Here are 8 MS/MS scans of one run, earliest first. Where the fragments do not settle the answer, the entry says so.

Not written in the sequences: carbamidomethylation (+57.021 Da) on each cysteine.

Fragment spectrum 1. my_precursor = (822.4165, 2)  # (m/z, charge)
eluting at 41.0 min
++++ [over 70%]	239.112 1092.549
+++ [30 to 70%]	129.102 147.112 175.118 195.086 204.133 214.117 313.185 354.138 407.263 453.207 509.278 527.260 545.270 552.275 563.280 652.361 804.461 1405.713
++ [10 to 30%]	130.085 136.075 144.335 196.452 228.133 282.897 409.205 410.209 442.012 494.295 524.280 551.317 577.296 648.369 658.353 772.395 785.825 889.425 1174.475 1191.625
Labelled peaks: {"129.102": "y1-H2O", "130.085": "y1-NH3", "136.075": "imm Y", "147.112": "y1", "204.133": "y2", "239.112": "b2", "354.138": "b3", "453.207": "b4", "524.280": "a5", "552.275": "b5", "1092.549": "y9", "1191.625": "y10", "1405.713": "y12"}
Rank 1: THDVVPLKEEYEGK
Reliability: highly likely, 90%
Calculated monoisotopic mass: 1642.8203 Da | Bonds covered: 6 of 13 | Precursor neutral mass: 1642.818 Da

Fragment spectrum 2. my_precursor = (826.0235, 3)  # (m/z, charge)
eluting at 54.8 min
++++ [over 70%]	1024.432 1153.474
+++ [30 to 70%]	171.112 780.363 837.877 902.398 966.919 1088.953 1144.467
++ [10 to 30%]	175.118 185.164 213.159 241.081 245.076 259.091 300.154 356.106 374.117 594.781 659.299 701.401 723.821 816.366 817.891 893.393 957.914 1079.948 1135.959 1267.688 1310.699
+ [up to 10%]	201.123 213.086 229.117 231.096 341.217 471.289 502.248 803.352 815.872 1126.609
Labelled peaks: {"171.112": "b2", "175.118": "y1", "201.123": "internal VE-CO", "229.117": "internal VE", "231.096": "internal EE-CO", "241.081": "internal EE-H2O", "245.076": "internal ED", "259.091": "internal EE", "300.154": "b3", "356.106": "internal EED-H2O", "374.117": "internal EED", "594.781": "y9++", "659.299": "y10++", "701.401": "y5", "723.821": "y11++", "780.363": "y12++", "837.877": "y13++", "893.393": "y14-H2O++", "902.398": "y14++", "957.914": "y15-H2O++", "966.919": "y15++", "1024.432": "y16++", "1079.948": "y17-H2O++", "1088.953": "y17++", "1144.467": "y18-H2O++", "1153.474": "y18++"}
Rank 1: AVEEDEEDLEENEEDEQIRR
Reliability: almost certain, 99%
Calculated monoisotopic mass: 2475.0521 Da | Bonds covered: 12 of 19 | Protein match: Proteasome assembly chaperone 1 (psmg1, A0A671TTW9) | Precursor neutral mass: 2475.049 Da

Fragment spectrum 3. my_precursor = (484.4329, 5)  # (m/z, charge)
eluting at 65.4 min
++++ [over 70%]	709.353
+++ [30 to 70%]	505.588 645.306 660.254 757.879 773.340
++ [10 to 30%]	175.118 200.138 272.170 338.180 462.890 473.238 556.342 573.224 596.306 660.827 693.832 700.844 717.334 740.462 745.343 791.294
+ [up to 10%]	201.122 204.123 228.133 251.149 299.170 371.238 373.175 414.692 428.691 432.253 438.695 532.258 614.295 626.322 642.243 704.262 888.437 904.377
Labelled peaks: {"201.122": "internal SL", "432.253": "y3", "473.238": "y11+++", "505.588": "y12+++", "596.306": "y9++", "660.827": "y10++", "700.844": "y11-NH3++", "704.262": "b6", "709.353": "y11++", "757.879": "y12++", "791.294": "b7", "888.437": "y7", "904.377": "b8"}
Rank 1: MGERDDSLPPEFRPTEEERK
Reliability: highly likely, 90%
Calculated monoisotopic mass: 2417.1281 Da | Bonds covered: 8 of 19 | Protein match: Calpastatin (cast, A0A671UB59) | Precursor neutral mass: 2417.128 Da

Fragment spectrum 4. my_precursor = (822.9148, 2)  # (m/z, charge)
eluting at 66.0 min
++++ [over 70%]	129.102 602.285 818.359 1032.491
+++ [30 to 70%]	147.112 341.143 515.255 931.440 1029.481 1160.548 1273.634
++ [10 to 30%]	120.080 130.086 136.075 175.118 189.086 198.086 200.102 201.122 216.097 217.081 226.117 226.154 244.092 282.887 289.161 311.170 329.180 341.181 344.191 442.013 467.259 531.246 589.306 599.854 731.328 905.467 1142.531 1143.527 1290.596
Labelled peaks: {"129.102": "a2", "175.118": "y1", "189.086": "internal SE-CO", "198.086": "internal GGT-H2O", "201.122": "internal LS", "216.097": "internal GGT", "217.081": "internal SE", "244.092": "internal EN", "289.161": "y2", "329.180": "internal GGTL", "341.143": "internal PEN", "467.259": "b6-H2O", "515.255": "y4", "602.285": "y5", "731.328": "y6", "818.359": "y7", "931.440": "y8", "1032.491": "y9", "1142.531": "y10-H2O", "1143.527": "y10-NH3", "1160.548": "y10", "1273.634": "y11"}
Rank 1: GVGGTLQTLSESPENR
Reliability: almost certain, 99%
Calculated monoisotopic mass: 1643.8115 Da | Bonds covered: 10 of 15 | Protein match: 5'-(N(7)-methylguanosine 5'-triphospho)-[mRNA] hydrolase (DCP1B, A0A671W6T8) | Precursor neutral mass: 1643.815 Da

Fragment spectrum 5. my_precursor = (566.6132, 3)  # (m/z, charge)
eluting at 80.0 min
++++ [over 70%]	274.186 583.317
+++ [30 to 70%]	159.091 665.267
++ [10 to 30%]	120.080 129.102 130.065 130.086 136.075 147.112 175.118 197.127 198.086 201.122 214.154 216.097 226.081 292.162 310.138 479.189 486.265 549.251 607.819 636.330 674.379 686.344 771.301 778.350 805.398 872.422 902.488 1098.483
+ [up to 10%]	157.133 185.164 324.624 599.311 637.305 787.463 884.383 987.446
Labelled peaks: {"159.091": "imm W", "175.118": "y1", "216.097": "a2", "226.081": "b2-H2O", "274.186": "y2", "292.162": "y5++", "310.138": "internal DPP", "486.265": "y4", "549.251": "b9-H2O++", "583.317": "y5", "771.301": "b6-NH3", "884.383": "b7-NH3", "1098.483": "b9-NH3"}
Rank 1: QDWSDRIVDPPDVR
Reliability: highly likely, 90%
Calculated monoisotopic mass: 1696.8169 Da | Bonds covered: 4 of 13 | Protein match: Envoplakin a (evpla, A0A671YGU6) | Precursor neutral mass: 1696.818 Da

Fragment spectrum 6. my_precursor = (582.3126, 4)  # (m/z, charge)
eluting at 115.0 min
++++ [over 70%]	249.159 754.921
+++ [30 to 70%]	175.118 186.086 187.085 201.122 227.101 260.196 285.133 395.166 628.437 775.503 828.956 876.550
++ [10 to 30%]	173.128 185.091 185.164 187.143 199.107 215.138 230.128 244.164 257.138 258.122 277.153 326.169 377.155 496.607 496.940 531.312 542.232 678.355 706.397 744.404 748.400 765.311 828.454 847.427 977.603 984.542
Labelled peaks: {"249.159": "a2", "260.196": "y2", "277.153": "b2", "326.169": "internal PEV", "377.155": "internal EQH-H2O", "395.166": "internal EQH", "542.232": "internal EQHF", "706.397": "y12++", "754.921": "y13++", "828.454": "y14++", "828.956": "y14++ iso1", "984.542": "y8"}
Rank 1: YLEQHFPSLNIENRPEVLK
Reliability: highly likely, 90%
Calculated monoisotopic mass: 2325.2117 Da | Bonds covered: 6 of 18 | Protein match: Heterochromatin protein 1-binding protein 3 (HP1BP3, A0A671YHR3) | Precursor neutral mass: 2325.221 Da

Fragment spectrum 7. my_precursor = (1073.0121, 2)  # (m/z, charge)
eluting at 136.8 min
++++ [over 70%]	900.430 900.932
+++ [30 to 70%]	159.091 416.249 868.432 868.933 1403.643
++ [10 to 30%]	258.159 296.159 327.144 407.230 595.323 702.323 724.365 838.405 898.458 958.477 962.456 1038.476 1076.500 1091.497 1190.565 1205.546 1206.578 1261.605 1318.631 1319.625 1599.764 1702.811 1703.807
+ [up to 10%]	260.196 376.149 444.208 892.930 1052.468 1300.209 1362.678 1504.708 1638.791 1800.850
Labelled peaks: {"958.477": "y10", "1206.578": "y12", "1362.678": "y14"}
Rank 1: LPMDYYGVTFPGTTAAMPGR
Reliability: about even, 60%
Alternative assignments: another sequence or form (about even, 40%)
Precursor neutral mass: 2144.010 Da

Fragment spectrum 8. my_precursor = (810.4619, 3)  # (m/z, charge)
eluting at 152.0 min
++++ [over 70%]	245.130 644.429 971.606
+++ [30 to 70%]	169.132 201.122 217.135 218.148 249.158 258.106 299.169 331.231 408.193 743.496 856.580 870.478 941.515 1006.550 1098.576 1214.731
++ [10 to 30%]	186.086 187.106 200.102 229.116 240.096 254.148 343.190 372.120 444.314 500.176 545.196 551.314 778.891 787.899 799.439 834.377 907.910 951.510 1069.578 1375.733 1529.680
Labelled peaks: {"186.086": "b2", "187.106": "internal SV", "200.102": "internal AQ", "201.122": "y2-NH3", "218.148": "y2", "229.116": "internal DL", "240.096": "internal QE-H2O", "258.106": "internal QE", "299.169": "b3", "331.231": "y3", "343.190": "b7-H2O++", "444.314": "y4", "644.429": "y6", "743.496": "y7", "799.439": "b8-NH3", "856.580": "y8", "870.478": "b9-NH3", "941.515": "b10-NH3", "971.606": "y9", "1069.578": "b11-NH3", "1214.731": "y12"}
Rank 1: QGIGPIHLAAQEGSVDLVSLLLAK
Reliability: highly likely, 90%
Calculated monoisotopic mass: 2428.3690 Da | Bonds covered: 10 of 23 | Protein match: Ankyrin 3 (ANK3, A0A671Z1N5) | Precursor neutral mass: 2428.364 Da

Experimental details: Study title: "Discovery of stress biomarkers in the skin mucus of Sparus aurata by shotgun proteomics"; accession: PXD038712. The sample comes from Sparus aurata. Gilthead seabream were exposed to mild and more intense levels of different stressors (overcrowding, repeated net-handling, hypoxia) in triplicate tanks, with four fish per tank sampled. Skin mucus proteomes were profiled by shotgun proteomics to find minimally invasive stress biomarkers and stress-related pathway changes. Protease used: trypsin. The experiment used Q Exactive as its mass spectrometer.